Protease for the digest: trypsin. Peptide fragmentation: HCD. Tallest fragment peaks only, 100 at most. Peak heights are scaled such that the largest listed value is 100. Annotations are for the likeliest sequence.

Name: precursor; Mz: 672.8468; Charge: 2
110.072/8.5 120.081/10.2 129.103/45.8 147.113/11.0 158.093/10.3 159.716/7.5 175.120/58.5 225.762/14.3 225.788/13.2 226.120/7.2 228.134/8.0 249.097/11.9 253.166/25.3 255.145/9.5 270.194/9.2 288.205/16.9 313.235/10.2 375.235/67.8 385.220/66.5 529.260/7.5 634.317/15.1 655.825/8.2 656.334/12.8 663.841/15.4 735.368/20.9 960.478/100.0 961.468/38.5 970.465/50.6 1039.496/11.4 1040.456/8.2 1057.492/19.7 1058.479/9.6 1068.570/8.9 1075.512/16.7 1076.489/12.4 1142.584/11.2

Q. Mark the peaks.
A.
y(1) 175.120
y(2) 288.205
y(3) 375.235
y(6) 634.317
y(7) 735.368
y(9) 960.478
y(10) 1075.512
b(2) 270.194
b(3) 385.220
b(9) 970.465
b(10) 1057.492
y(1)-17 158.093
y(10)-17 1058.479
b(2)-17 253.166
b(10)-18 1039.496
parent-18(2+) 663.841
internal PQ 226.120

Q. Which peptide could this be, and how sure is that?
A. {"LRDPQTSGDSIR": "confident"}